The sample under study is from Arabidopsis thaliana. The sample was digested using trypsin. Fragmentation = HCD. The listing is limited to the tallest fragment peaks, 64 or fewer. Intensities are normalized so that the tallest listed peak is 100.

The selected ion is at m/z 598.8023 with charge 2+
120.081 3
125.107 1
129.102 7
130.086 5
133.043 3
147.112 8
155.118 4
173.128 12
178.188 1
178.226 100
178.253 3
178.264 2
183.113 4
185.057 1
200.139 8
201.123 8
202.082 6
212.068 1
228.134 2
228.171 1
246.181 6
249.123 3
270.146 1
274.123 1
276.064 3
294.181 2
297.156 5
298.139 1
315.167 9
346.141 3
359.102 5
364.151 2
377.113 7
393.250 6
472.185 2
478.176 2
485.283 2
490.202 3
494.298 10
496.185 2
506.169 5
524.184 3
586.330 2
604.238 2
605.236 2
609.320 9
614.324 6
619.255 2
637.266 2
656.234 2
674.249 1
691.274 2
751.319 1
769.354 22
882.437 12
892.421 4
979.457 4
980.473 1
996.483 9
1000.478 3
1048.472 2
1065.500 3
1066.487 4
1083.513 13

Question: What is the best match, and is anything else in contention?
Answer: LSNLC[Carbamidomethyl]DTFVK (prob. 99%)

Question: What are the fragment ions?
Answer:
ion	m/z
y1 +K	147.112
y2 +V	246.181
y3 +F	393.250
y4 +T	494.298
y5 +D	609.320
y6 +C[Carbamidomethyl]	769.354
y7 +L	882.437
y8 +N	996.483
y9 +S	1083.513
b2 +LS	201.123
b3 +N	315.167
y1-H2O	129.102
y1-NH3	130.086
y2-H2O	228.171
y8-NH3	979.457
y9-H2O	1065.500
y9-NH3	1066.487
b2-H2O	183.113
b3-H2O	297.156
b3-NH3	298.139
a2	173.128
int NL-CO	200.139
int SN	202.082
int NL	228.134
int TF	249.123
int LC[Carbamidomethyl]	274.123
int C[Carbamidomethyl]D	276.064
int DTF-H2O	346.141
int C[Carbamidomethyl]DT-H2O	359.102
int DTF	364.151
int C[Carbamidomethyl]DT	377.113
int C[Carbamidomethyl]DTF	524.184
immonium F	120.081
immonium C(cam)	133.043

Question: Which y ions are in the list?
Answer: y1, y2, y3, y4, y5, y6, y7, y8 and y9.